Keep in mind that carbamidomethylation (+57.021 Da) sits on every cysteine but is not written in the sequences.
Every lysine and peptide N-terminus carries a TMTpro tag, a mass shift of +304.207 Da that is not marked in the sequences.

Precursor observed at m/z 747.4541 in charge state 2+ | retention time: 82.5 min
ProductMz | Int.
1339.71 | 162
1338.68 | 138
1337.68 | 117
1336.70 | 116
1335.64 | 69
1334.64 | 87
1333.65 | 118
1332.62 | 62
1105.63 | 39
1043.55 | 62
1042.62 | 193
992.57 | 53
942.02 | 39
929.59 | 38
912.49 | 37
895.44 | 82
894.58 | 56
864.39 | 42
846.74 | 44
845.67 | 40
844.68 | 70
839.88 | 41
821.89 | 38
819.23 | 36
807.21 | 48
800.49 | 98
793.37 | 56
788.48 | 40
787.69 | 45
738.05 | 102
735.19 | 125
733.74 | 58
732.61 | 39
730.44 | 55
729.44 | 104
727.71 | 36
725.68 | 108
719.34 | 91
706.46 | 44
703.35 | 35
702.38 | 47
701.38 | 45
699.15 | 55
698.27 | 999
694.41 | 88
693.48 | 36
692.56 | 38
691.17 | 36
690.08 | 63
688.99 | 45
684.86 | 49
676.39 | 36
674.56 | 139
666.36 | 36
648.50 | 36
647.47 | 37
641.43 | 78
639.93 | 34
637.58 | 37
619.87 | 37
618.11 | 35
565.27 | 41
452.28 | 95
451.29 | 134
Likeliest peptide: FLEVAQITLR [0.99]
Modified residues: only the fixed ones
Theoretical neutral mass: 1492.8938 Da
Precursor error: -0.1 ppm
Intensity explained: 17%
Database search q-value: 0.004
Protein match: Prospero homeobox protein 1 (PROX1, Q92786)
Residues: 681-690
Neutral mass: 1492.894 Da
Peak identities: b2+ = 565.27, a3+ = 666.36, b3-H2O+ = 676.39, b3+ = 694.41, y6+ = 701.38, b4+ = 793.37, y7+ = 800.49, b5+ = 864.39, y8-NH3+ = 912.49, y8+ = 929.59, b6+ = 992.57, y9+ = 1042.62, y9+ iso1 = 1043.55, b7+ = 1105.63

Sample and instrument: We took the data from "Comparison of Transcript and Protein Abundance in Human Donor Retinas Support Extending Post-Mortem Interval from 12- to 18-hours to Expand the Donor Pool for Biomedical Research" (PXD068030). Organism of origin: Homo sapiens. Proteins were digested with trypsin. The mass spectrometer used was Orbitrap Eclipse, with CID as the fragmentation method. Fragments were measured at unit resolution, so match them within 0.5 m/z.